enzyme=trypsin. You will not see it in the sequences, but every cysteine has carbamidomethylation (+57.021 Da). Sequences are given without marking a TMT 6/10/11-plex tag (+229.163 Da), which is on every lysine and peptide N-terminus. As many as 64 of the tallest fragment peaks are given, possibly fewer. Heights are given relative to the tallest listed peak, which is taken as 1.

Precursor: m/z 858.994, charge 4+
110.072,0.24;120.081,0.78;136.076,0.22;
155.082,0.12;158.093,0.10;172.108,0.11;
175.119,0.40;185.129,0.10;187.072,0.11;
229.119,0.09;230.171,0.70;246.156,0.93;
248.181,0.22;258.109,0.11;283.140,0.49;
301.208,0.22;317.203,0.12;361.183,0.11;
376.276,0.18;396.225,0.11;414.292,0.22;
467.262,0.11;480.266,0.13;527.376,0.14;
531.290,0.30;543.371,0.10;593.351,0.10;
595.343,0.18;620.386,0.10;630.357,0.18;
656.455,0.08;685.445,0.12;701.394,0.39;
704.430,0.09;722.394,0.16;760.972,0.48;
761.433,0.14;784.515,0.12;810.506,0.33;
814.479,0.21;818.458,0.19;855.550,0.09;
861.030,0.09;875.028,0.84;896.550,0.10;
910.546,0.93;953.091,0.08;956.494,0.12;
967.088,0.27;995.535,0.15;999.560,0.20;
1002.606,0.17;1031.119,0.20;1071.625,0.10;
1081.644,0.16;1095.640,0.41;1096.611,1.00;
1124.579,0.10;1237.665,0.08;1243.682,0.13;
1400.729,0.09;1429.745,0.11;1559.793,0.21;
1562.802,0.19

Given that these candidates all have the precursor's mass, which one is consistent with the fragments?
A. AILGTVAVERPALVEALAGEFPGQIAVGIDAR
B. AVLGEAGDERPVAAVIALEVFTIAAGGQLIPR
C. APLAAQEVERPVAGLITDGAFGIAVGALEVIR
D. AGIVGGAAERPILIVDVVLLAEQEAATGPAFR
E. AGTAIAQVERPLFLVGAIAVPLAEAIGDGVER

Answer: A

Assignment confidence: secure
Ion assignments:
120.081 F immonium
155.082 internal-PG
158.093 y1-NH3+
175.119 y1+
185.129 internal-AL
187.072 internal-GE
229.119 internal-VE
230.171 whole tag
246.156 y2+
258.109 internal-AGE
283.140 internal-PGQ
301.208 b1+
361.183 y3+
396.225 internal-PGQI
414.292 b2+
467.262 internal-PGQIA
527.376 b3+
531.290 y5+
620.386 b10++
630.357 y6+
685.445 b5+
701.394 y7+
704.430 b12++
760.972 b13++
784.515 b6+
810.506 b14++
814.479 y8+
855.550 b7+
875.028 b15++
910.546 b16++
967.088 b17++
999.560 y10+
1002.606 b18++
1031.119 b19++
1095.640 b20++
1096.611 y11+
1243.682 y12+
1429.745 y14+
Apparently also in the isolation window: SYLEYAMSVIVGR, 2+, precursor 858.97. Ions: b2+ 480.266, b3+ 593.351, b4+ 722.394, y7+ 761.433, b6+ 956.494, y9+ 995.535, y10+ 1124.579, y11+ 1237.665, y12+ 1400.729